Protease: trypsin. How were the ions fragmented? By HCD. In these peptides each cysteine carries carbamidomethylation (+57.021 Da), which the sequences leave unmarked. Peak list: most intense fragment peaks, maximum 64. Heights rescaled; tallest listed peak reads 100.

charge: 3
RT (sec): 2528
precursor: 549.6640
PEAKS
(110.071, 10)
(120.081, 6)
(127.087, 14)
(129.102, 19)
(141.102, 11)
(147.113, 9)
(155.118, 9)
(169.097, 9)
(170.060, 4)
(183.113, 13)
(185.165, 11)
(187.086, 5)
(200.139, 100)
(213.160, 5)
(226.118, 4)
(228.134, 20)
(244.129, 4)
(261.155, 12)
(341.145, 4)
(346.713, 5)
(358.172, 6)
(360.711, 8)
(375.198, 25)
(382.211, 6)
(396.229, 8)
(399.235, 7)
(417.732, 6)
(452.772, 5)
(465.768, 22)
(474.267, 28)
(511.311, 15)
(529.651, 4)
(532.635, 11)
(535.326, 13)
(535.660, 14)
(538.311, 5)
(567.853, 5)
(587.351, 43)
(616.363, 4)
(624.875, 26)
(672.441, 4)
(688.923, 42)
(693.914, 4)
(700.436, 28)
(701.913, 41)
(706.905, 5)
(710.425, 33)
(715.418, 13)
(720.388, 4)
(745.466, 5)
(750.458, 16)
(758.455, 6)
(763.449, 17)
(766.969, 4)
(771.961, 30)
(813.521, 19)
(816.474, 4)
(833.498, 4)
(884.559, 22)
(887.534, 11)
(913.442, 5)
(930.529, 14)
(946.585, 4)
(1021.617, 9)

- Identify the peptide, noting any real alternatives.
  [+43.0058]-NLKNLHALILVNNK, 85%; alternatively NLK[+43.0058]NLHALILVNNK, 10%
The site of the modification is ambiguous.

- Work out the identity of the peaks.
  110.071 -> immonium H, 129.102 -> y1-H2O, 147.113 -> y1, 185.165 -> int. LV-CO, 200.139 -> int. NL-CO, 213.160 -> int. LV, 228.134 -> int. NL, 244.129 -> y2-NH3, 261.155 -> y2, 358.172 -> y3-NH3, 375.198 -> y3, 382.211 -> b6^2, 399.235 -> b3, 417.732 -> b7^2, 474.267 -> y4, 511.311 -> y9^2, 567.853 -> y10^2, 587.351 -> y5, 616.363 -> y11-NH3^2, 624.875 -> y11^2, 688.923 -> y12^2, 693.914 -> b12^2, 700.436 -> y6, 745.466 -> y13^2, 813.521 -> y7, 884.559 -> y8, 1021.617 -> y9

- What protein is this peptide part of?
  Decorin (DCN, P07585), residues 103 to 116.

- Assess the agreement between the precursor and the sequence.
  m/z calculated: 549.6615. Resulting error: +4.5 ppm.